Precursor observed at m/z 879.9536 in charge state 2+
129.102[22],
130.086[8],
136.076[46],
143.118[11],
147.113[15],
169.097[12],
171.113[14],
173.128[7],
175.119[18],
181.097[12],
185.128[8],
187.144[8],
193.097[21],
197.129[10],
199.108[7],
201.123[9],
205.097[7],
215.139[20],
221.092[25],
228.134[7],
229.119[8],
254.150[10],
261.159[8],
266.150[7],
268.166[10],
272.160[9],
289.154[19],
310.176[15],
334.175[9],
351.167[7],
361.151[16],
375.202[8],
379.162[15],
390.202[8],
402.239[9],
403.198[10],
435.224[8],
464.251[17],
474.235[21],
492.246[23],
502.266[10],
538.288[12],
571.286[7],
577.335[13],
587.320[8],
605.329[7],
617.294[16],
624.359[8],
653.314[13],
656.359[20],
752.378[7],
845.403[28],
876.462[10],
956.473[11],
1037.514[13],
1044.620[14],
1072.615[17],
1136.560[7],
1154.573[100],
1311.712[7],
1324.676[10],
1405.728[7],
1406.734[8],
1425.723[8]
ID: GYITGIPTGFVDLDYK
Match confidence: almost certain, 99%
Formula: C83H123N17O25 | Mass error: +2.9 ppm | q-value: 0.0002 | Measured neutral mass: 1757.893 Da | Order not shown by the fragments: G1-Y2, P7-T8, G9-F10, L13-D14
Annotation:
- y(1)-H2O, 129.102
- y(1)-NH3, 130.086
- immonium Y, 136.076
- internal-GI-CO, 143.118
- y(1), 147.113
- internal-GI, 171.113
- internal-PT-H2O, 181.097
- internal-IT-CO, 187.144
- a(2), 193.097
- internal-IT-H2O, 197.129
- internal-PT, 199.108
- internal-DL-CO, 201.123
- internal-GF, 205.097
- internal-IT, 215.139
- b(2), 221.092
- internal-DL, 229.119
- internal-ITG-H2O, 254.150
- internal-GIP, 268.166
- internal-ITG, 272.160
- y(2), 310.176
- b(3), 334.175
- internal-PTGF, 403.198
- b(4), 435.224
- a(5), 464.251
- b(5)-H2O, 474.235
- b(5), 492.246
- internal-PTGFV, 502.266
- y(4), 538.288
- a(6), 577.335
- b(6)-H2O, 587.320
- b(6), 605.329
- internal-PTGFVD, 617.294
- y(5), 653.314
- y(6), 752.378
- y(8), 956.473
- y(10)-H2O, 1136.560
- y(10), 1154.573
- y(12), 1324.676
- y(13), 1425.723

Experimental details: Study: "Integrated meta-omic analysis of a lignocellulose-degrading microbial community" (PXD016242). Digestion protease: trypsin. Acquisition: HCD on Q Exactive.